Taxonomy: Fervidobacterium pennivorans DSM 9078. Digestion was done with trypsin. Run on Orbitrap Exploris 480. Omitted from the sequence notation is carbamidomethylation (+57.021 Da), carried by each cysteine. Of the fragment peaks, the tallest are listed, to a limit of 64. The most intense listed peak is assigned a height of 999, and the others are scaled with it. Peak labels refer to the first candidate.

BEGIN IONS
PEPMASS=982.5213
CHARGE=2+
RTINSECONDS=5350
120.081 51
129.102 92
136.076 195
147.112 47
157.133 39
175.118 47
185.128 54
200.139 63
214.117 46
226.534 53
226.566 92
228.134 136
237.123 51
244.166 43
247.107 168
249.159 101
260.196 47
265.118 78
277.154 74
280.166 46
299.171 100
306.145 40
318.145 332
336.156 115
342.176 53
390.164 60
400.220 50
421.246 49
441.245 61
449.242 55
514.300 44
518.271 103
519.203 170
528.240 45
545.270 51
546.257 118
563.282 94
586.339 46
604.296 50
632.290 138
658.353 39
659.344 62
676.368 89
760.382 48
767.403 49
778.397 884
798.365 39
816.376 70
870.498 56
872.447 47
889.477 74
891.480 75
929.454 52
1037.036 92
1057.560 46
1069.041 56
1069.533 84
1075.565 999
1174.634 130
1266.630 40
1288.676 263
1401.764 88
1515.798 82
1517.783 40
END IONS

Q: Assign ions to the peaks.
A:
m/z 147.11: y1 +K
m/z 260.20: y2 +I
m/z 778.40: y6
m/z 891.48: y7 +I
m/z 1075.57: y9 +PS
m/z 1174.63: y10 +V
m/z 1288.68: y11 +N
m/z 1401.76: y12 +I
m/z 1515.80: y13 +N
m/z 265.12: b2 +YT
m/z 336.16: b3 +A
m/z 449.24: b4 +L
m/z 563.28: b5 +N
m/z 676.37: b6 +I
m/z 889.48: b8 +NV
m/z 129.10: y1-18
m/z 760.38: y6-18
m/z 1057.56: y9-18
m/z 247.11: b2-18
m/z 318.15: b3-18
m/z 545.27: b5-18
m/z 546.26: b5-17
m/z 658.35: b6-18
m/z 659.34: b6-17
m/z 872.45: b8-17
m/z 237.12: a2
m/z 421.25: a4
m/z 157.13: internal-AL-28
m/z 185.13: internal-AL
m/z 200.14: internal-LN-28
m/z 214.12: internal-NV
m/z 228.13: internal-LN
m/z 299.17: internal-ALN
m/z 342.18: internal-NIN
m/z 390.16: internal-PYE
m/z 400.22: internal-TALN
m/z 441.25: internal-NINV
m/z 632.29: internal-PYEEI
m/z 136.08: imm Y

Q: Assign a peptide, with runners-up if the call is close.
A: YTALNINVPSIPYEEIK, 0.99